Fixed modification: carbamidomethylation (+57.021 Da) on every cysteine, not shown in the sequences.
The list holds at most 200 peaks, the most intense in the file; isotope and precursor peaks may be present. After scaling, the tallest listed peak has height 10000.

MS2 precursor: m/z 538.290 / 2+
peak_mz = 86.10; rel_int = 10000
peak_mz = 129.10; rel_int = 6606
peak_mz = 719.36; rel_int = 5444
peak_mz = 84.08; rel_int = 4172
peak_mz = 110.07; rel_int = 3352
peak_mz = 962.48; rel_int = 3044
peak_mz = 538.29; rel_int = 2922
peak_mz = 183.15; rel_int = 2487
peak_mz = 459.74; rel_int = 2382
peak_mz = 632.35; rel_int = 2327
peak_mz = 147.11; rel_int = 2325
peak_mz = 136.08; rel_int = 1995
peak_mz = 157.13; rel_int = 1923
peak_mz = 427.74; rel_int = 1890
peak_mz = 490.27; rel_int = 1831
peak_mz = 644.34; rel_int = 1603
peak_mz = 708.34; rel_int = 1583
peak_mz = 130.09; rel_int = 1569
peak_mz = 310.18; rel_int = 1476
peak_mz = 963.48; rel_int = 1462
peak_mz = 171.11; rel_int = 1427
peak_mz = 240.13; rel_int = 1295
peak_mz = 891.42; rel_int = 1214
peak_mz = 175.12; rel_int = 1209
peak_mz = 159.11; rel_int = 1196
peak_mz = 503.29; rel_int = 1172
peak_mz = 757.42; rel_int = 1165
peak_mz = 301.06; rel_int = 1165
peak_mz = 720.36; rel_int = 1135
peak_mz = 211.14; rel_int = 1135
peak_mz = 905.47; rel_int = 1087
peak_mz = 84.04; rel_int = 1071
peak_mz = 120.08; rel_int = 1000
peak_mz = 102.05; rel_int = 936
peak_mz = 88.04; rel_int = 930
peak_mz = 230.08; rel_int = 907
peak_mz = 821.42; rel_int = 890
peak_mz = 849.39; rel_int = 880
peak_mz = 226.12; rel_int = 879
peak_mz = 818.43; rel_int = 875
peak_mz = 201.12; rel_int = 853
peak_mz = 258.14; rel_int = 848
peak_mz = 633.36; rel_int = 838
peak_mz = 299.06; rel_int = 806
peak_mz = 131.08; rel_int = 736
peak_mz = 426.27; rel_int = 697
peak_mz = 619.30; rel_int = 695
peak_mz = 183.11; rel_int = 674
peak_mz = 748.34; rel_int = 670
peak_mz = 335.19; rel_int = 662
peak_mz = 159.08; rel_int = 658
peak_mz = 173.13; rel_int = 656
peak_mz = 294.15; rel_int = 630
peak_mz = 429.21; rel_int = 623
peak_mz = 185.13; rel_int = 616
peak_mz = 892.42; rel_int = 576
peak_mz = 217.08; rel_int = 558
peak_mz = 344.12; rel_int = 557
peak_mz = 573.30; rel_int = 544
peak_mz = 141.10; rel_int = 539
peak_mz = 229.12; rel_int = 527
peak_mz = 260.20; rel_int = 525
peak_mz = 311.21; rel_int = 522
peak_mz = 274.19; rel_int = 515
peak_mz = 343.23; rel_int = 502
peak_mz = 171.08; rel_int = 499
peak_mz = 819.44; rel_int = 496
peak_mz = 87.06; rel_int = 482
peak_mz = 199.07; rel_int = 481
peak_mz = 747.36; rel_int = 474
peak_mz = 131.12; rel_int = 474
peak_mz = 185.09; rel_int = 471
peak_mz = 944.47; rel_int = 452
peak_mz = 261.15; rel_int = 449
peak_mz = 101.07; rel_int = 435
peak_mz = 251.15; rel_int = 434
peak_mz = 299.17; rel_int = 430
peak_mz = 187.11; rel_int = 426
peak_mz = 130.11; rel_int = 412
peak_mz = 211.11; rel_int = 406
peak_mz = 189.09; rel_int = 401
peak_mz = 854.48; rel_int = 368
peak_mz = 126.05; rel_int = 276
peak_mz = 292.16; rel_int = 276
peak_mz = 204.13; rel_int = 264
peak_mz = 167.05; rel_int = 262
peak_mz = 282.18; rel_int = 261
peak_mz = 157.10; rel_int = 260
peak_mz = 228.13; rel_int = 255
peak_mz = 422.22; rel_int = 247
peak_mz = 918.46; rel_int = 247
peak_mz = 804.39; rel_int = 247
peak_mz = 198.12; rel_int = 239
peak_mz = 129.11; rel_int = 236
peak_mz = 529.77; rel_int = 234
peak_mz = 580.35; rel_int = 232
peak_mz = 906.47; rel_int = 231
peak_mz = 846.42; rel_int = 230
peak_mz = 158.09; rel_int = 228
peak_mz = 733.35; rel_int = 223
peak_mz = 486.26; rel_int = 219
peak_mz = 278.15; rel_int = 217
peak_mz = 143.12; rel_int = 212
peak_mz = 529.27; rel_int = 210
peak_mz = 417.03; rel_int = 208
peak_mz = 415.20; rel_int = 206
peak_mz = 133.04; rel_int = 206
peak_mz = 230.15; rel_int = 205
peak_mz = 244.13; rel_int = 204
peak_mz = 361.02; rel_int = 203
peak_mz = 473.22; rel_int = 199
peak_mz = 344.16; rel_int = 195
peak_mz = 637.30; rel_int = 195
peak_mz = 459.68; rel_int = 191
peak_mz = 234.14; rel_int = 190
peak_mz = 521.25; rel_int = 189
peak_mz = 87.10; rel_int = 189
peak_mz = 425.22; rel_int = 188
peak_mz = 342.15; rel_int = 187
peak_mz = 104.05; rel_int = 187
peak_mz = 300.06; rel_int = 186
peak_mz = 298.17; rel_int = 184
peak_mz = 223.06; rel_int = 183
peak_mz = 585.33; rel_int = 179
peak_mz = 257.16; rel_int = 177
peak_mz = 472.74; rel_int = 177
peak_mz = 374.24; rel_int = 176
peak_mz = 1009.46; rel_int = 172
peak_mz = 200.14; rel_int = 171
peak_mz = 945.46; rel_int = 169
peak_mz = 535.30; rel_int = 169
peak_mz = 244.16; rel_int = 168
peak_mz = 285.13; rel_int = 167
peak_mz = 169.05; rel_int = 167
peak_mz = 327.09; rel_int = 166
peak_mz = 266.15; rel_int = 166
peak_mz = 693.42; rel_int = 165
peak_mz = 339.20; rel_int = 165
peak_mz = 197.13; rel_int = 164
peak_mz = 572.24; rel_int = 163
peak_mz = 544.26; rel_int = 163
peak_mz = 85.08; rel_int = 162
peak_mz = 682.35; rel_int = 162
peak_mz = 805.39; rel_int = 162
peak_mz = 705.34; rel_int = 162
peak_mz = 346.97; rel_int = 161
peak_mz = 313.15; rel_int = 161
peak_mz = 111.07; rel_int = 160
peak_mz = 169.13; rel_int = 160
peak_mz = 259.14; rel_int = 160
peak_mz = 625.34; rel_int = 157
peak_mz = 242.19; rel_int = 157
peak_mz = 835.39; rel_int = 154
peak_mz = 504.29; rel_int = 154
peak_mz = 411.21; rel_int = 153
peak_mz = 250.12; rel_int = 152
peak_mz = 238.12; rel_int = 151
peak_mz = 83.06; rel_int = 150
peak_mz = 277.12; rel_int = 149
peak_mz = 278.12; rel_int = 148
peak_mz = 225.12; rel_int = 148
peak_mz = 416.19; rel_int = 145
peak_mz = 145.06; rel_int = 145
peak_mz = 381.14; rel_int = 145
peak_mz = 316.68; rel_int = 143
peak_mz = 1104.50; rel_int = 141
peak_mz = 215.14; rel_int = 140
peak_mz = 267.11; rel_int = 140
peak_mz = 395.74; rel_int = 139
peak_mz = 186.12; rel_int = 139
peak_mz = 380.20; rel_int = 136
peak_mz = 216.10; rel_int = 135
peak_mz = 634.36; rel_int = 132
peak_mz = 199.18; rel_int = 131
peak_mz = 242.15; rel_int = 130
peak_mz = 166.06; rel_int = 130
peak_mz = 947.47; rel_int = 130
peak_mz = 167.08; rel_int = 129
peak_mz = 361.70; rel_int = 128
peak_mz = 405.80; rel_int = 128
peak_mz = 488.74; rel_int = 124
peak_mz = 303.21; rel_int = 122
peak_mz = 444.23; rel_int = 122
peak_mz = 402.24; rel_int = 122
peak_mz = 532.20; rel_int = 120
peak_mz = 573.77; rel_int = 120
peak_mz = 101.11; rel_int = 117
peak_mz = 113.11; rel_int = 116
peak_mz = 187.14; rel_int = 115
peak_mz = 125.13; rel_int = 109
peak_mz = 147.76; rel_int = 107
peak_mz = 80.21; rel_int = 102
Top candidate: IGSVSETQVR, almost certain, 99%
Mods: none | Backbone bonds with an ion: 8 of 9 | Source protein: PTPRN (MEDL_47293, A0A8S3TLW6) | Location: 612-621 | Organism: Mytilus edulis | Observed mass: 1074.565 Da | Order not shown by the fragments: S5-E6
Peak identities:
| m/z | ion |
|---|---|
| 84.04 | imm. E-H2O |
| 86.10 | imm. L/I |
| 87.10 | imm. L/I M+1 |
| 101.07 | imm. Q |
| 102.05 | imm. E |
| 129.11 | imm. R |
| 143.12 | a2 |
| 158.09 | y1-NH3 |
| 171.11 | b2 |
| 175.12 | y1 |
| 226.12 | int. GSV-H2O |
| 230.15 | a3 |
| 240.13 | b3-H2O |
| 244.13 | int. GSV |
| 257.16 | y2-NH3 |
| 258.14 | b3 |
| 259.14 | b3 M+1 |
| 274.19 | y2 |
| 339.20 | b4-H2O |
| 402.24 | y3 |
| 444.23 | y8-H2O++ |
| 472.74 | y9-H2O++ |
| 486.26 | y4-NH3 |
| 503.29 | y4 |
| 538.29 | parent++ |
| 719.36 | y6 |
| 720.36 | y6 M+1 |
| 818.43 | y7 |
| 819.44 | y7 M+1 |
| 905.47 | y8 |
| 906.47 | y8 M+1 |
| 944.47 | y9-H2O |
| 945.46 | y9-NH3 |
| 962.48 | y9 |
| 963.48 | y9 M+1 |

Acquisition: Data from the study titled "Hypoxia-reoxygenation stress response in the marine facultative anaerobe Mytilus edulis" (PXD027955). The sample was prepared from Mytilus edulis. The sample: material: digestive gland mitochondria; extract: phosphoprotein enrichment; treatment: hypoxia-reoxygenation (10 min anoxia, 15 min reoxygenation). Enzyme used for proteolysis: trypsin. Tandem mass spectra were obtained on Q Exactive.